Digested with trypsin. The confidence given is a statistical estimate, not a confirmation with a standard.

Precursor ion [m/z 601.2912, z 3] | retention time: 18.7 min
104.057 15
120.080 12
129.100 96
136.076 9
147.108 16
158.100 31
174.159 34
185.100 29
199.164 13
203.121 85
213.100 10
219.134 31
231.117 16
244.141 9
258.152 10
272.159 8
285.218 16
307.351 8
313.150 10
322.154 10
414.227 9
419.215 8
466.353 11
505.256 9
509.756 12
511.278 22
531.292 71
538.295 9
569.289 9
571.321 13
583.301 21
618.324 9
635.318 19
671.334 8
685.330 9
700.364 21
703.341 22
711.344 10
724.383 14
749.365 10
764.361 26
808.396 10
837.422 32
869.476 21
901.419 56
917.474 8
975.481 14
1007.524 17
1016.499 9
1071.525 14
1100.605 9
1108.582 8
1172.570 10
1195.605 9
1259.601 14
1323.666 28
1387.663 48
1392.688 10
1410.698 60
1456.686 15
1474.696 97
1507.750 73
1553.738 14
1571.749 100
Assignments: 203.121 a2; 231.117 b2; 272.159 internal TGI; 313.150 internal PSGA; 322.154 y2; 571.321 y5-CH4SO; 635.318 y5; 685.330 y13-H2O++; 700.364 y6-CH4SO; 764.361 y6; 837.422 y7-CH4SO; 901.419 y7; 1007.524 y9-CH4SO; 1071.525 y9; 1172.570 y10; 1195.605 y11-CH4SO; 1259.601 y11; 1323.666 y13-CH4SO; 1387.663 y13; 1410.698 y14-CH4SO; 1456.686 y14-H2O; 1474.696 y14; 1507.750 y15-CH4SO; 1553.738 y15-H2O; 1571.749 y15
Match: MVPSGASTGIHEALEM[+15.9949]R (confidence 0.99)
Formula: C74H124N22O26S2
Error: +1.1 ppm
Explained intensity: 54%
Backbone bonds with an ion: 10 of 16
Precursor neutral mass: 1800.852 Da
Cleavage: one end was not made by the enzyme
Order not shown by the fragments: M1-V2, G5-A6, G9-I10, A13-E15, M16-R17